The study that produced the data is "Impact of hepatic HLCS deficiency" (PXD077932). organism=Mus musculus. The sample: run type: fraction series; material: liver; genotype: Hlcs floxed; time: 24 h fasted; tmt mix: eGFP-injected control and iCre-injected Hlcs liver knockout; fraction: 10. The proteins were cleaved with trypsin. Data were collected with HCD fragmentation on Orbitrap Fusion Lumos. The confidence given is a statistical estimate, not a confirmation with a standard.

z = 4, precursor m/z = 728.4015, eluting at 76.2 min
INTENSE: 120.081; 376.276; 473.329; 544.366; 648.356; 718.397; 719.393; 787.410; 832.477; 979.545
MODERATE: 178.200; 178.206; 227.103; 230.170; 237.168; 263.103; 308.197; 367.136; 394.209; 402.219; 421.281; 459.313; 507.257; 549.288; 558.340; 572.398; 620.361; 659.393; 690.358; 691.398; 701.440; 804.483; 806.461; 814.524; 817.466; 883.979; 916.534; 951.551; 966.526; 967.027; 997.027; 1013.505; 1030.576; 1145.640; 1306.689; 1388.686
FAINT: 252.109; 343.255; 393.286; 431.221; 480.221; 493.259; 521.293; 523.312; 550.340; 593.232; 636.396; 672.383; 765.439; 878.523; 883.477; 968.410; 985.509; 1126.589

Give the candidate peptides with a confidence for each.
(+229.16)-GDFVALFPPLIHNDPEIFDAPK(+229.16), 0.99

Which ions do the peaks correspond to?
Imm-F = 120.081, internal PE = 227.103, whole tag = 230.170, y2++ = 237.168, internal HN = 252.109, internal DF = 263.103, internal PPL = 308.197, internal HND = 367.136, y1+ = 376.276, b2+ = 402.219, internal PPLI = 421.281, y2+ = 473.329, internal IHND = 480.221, a3+ = 521.293, y3+ = 544.366, b3+ = 549.288, internal PPLIH = 558.340, a4+ = 620.361, b4+ = 648.356, y4+ = 659.393, internal PPLIHN = 672.383, internal PLIHND = 690.358, a5+ = 691.398, b5+ = 719.393, a6+ = 804.483, y5+ = 806.461, b6+ = 832.477, b14++ = 883.477, b14++ iso1 = 883.979, a7+ = 951.551, y15++ = 966.526, y15++ iso1 = 967.027, b7+ = 979.545, y7-H2O+ = 1030.576, y8+ = 1145.640
Likely also present: (+229.16)-LPYDVVNFEIELM(+15.99)K(+229.16) (3+), giving y2+ = 523.312, y3+ = 636.396, b4+ = 718.397, y4+ = 765.439, b5+ = 817.466, y5+ = 878.523, b6+ = 916.534, b9+ = 1306.689